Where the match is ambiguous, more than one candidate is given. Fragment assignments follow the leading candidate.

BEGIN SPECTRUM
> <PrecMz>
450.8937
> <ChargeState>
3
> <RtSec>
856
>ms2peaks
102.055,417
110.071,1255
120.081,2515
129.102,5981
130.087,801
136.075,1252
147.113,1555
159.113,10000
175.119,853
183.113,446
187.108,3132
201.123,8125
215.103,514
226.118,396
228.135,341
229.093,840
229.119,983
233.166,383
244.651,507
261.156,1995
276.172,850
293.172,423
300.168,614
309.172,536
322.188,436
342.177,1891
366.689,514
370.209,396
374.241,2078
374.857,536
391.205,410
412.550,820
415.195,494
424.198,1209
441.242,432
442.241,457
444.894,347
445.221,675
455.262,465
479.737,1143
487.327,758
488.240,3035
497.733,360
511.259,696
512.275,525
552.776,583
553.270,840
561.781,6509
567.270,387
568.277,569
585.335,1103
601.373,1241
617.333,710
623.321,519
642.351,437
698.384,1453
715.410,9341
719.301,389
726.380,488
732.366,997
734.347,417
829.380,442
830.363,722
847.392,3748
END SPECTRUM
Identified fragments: 102.055 = imm. E, 120.081 = imm. F, 129.102 = y1-H2O, 130.087 = y1-NH3, 147.113 = y1, 201.123 = a2, 229.119 = b2, 244.651 = y4++, 276.172 = int FK, 300.168 = y5-H2O++, 309.172 = y5++, 366.689 = y6++, 374.857 = y9+++, 412.550 = y10+++, 415.195 = y7-H2O++, 424.198 = y7++, 444.894 = precursor-H2O+++, 445.221 = precursor-NH3+++, 479.737 = y8-NH3++, 488.240 = y8++, 552.776 = y9-H2O++, 553.270 = y9-NH3++, 561.781 = y9++, 567.270 = b9++, 617.333 = y5, 732.366 = y6, 734.347 = b6, 829.380 = y7-H2O, 830.363 = y7-NH3, 847.392 = y7
Candidates:
#1 DLFKDDENRAK, firm, 99%
Modifications: none | Precursor mass error: +1.3 ppm | Explained intensity: 50% | Precursor neutral mass: 1349.659 Da | Order taken from the database: N8-R9

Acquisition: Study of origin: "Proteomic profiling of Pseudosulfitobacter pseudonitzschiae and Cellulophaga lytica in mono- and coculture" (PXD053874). The study covers Cellulophaga lytica and Pseudosulfitobacter pseudonitzschiae. Experimental condition: material: cells from agar colonies; medium: RMAR agar (1.2% agar). Digestion protease: trypsin. How were the spectra acquired? On Orbitrap Exploris 480, using HCD.